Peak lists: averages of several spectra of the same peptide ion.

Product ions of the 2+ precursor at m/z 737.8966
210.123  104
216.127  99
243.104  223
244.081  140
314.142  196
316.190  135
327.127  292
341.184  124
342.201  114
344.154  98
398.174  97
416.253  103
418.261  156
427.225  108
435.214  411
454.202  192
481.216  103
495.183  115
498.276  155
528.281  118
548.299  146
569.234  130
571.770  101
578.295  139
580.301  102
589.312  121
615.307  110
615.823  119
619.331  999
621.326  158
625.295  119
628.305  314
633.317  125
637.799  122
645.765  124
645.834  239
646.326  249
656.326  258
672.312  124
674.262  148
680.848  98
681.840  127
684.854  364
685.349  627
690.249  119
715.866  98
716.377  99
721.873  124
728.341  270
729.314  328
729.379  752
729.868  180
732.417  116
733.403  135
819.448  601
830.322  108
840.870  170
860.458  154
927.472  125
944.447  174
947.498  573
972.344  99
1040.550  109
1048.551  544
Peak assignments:
m/z 435.214: y(5)
m/z 548.299: y(6)
m/z 619.331: y(7)
m/z 732.417: y(8)
m/z 819.448: y(9)
m/z 947.498: y(10)
m/z 1048.551: y(11)
m/z 645.834: y(13)²⁺
m/z 427.225: b(4)
m/z 528.281: b(5)
m/z 656.326: b(6)
m/z 927.472: b(9)
m/z 1040.550: b(10)
m/z 216.127: y(2)-H2O
m/z 580.301: y(12)-NH3²⁺
m/z 729.379: parent-NH3²⁺
m/z 243.104: int(NQ)
m/z 314.142: int(ANQ)
m/z 344.154: int(NQT)
m/z 646.326: y(13)²⁺ 13C
m/z 729.868: parent-NH3²⁺ 13C
Candidate: IANQTQSIALSGGSK
Reliability: 99%
Other possibilities: none in contention
Modified residues: none | Theoretical neutral mass: 1473.7787 Da | Bonds covered: 8 of 14

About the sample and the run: The specimen is from Zea mays. Precursors were fragmented using CID.